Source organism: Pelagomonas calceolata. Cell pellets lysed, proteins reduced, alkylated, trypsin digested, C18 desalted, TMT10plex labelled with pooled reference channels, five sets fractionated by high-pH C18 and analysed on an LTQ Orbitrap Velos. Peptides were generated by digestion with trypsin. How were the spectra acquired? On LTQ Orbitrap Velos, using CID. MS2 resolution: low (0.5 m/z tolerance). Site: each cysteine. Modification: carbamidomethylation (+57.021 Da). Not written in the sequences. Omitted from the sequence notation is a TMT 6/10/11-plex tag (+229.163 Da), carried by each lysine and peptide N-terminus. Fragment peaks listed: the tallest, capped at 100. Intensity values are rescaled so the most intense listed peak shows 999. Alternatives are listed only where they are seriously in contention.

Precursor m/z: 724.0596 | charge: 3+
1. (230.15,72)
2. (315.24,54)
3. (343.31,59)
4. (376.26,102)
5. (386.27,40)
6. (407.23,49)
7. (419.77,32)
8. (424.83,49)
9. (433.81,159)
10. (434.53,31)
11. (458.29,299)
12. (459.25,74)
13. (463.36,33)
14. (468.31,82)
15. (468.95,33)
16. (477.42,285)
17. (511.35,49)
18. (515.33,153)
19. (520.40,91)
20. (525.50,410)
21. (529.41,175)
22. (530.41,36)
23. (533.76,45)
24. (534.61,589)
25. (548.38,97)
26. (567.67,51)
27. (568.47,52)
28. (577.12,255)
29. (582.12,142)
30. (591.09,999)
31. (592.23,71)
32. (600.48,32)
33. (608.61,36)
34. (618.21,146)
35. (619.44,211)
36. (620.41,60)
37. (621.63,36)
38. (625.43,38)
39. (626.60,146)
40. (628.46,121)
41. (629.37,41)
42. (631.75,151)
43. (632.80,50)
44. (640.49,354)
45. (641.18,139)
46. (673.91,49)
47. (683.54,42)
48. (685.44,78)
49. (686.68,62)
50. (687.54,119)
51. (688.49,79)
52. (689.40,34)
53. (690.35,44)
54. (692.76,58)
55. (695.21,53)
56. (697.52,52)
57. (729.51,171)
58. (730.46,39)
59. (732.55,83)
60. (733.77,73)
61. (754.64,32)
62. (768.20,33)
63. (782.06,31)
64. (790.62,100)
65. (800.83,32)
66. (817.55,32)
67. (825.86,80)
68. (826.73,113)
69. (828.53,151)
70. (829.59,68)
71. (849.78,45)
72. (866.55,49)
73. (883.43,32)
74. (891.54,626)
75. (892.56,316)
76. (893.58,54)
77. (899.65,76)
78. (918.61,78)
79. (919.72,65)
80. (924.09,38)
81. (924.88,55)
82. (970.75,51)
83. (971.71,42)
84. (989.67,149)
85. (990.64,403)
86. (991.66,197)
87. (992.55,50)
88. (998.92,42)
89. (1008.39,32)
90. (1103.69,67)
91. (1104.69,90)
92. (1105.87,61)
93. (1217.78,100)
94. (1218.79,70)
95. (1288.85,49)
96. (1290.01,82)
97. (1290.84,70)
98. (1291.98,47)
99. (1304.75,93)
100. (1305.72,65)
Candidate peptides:
1) GVELTHSNLVWNALTMR (confidence 0.99)
Formula: C93[13C]4H157N26[15N]O27S
Calculated monoisotopic mass: 2169.1567 Da
Precursor mass error: +0.1 ppm
Matched intensity: 54%
Cleavages seen: 12 of 16
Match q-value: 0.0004
Protein match: AMP-dependent synthetase/ligase domain-containing protein (PCAL00307_LOCUS13891, A0A7S4E9K7)
Position in protein: 195-211
Precursor neutral mass: 2169.157 Da
Annotated peaks: b2+ at 386.27 | y3+ at 407.23 | b6++ at 433.81 | b7++ at 477.42 | b3+ at 515.33 | y4+ at 520.40 | b8-H2O++ at 525.50 | b8++ at 534.61 | b9-H2O++ at 582.12 | b9++ at 591.09 | b4+ at 628.46 | b4+ 13C at 629.37 | b10++ at 640.49 | b5+ at 729.51 | b5+ 13C at 730.46 | b12++ at 790.62 | y14++ at 828.53 | b6+ at 866.55 | y7+ at 891.54 | y7+ 13C at 892.56 | b16-H2O++ at 989.67 | y8+ at 990.64 | y8+ 13C at 991.66 | y9+ at 1103.69 | y10+ at 1217.78 | y10+ 13C at 1218.79 | y11+ at 1304.75 | y11+ 13C at 1305.72